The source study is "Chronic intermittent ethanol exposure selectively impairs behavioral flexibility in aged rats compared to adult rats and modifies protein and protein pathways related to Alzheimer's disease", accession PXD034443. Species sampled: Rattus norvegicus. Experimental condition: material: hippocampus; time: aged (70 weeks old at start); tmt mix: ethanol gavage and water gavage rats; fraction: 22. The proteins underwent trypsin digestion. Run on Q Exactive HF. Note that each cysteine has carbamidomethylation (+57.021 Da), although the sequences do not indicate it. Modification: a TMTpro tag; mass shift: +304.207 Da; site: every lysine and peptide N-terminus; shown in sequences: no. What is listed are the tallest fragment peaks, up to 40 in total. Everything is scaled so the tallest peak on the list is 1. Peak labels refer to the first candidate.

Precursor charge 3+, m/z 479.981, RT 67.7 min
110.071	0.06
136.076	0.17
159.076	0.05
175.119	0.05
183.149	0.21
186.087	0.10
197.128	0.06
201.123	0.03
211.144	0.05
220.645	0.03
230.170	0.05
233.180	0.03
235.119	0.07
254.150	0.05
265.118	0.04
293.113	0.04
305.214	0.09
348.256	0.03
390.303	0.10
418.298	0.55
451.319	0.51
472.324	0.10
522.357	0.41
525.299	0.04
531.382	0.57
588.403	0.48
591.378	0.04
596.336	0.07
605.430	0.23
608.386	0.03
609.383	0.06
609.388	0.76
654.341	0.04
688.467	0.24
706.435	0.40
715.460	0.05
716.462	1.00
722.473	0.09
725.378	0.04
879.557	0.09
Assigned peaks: {"y1 +K": 451.32, "y2 +A": 522.36, "y3 +S": 609.39, "y4 +I": 722.47, "b1 +L": 418.30, "b2 +L": 531.38, "b3 +G": 588.40, "b4 +Q": 716.46, "y3-H2O": 591.38, "a1": 390.30, "a4": 688.47, "int SA": 159.08, "int GQ": 186.09, "int IS": 201.12, "intact tag": 305.21}
Putative peptide: LLGQISAK
ID confidence: 0.99
Modified residues: only the fixed ones; Formula: C53[13C]14H118N12[15N]4O17; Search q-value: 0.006; Order taken from the database: none